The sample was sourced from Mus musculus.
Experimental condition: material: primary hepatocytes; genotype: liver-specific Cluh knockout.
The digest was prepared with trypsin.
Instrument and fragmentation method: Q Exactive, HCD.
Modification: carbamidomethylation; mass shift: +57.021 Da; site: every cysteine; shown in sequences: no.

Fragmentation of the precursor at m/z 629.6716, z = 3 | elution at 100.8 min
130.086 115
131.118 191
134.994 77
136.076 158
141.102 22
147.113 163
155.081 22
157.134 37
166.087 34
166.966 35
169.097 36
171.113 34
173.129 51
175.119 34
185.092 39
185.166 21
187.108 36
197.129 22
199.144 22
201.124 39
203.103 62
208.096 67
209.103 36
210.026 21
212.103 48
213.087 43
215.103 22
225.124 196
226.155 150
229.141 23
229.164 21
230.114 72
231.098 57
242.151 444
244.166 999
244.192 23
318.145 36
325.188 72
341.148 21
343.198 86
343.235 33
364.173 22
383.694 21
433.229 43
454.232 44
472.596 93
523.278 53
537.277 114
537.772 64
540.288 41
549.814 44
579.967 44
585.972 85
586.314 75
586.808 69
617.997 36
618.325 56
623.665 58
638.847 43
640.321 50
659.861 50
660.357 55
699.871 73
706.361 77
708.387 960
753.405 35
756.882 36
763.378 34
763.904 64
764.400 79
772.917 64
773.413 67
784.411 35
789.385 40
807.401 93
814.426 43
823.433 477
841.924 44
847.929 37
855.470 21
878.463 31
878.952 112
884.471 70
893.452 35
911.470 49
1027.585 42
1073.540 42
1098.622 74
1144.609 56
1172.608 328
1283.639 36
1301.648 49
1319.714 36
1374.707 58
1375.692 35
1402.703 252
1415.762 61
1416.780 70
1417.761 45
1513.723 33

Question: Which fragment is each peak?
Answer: 147.113 y1; 244.166 y2; 343.235 y3; 1027.585 y9; 1098.622 y10; 549.814 y10++; 659.861 y12++; 1415.762 y13; 708.387 y13++; 772.917 y14++; 823.433 y15++; 242.151 b2; 343.198 b3; 789.385 b7; 130.086 y1-NH3; 226.155 y2-H2O; 699.871 y13-NH3++; 763.904 y14-H2O++; 764.400 y14-NH3++; 814.426 y15-H2O++; 878.463 y16-H2O++; 878.952 y16-NH3++; 225.124 b2-NH3; 325.188 b3-H2O; 454.232 b4-H2O; 623.665 precursor-H2O+++; 155.081 internal PG; 171.113 internal AV; 197.129 internal VP; 203.103 internal TQ[Deamidated]-CO; 212.103 internal QT-H2O; 213.087 internal TQ[Deamidated]-H2O; 230.114 internal QT; 231.098 internal TQ[Deamidated]; 318.145 internal PGY; 136.076 Imm-Y; 660.357 y12++ isotope; 773.413 y14++ isotope

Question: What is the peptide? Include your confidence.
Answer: IQTQ[Deamidated]PGYANTLREAVPK
Reliability: high

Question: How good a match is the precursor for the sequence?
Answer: Theoretical m/z = 629.6705, thus error = +1.7 ppm.

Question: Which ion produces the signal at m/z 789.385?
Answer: Ion: b7. m/z: 789.385. Corresponds to the first 7 residues (IQTQPGY), charge 1+.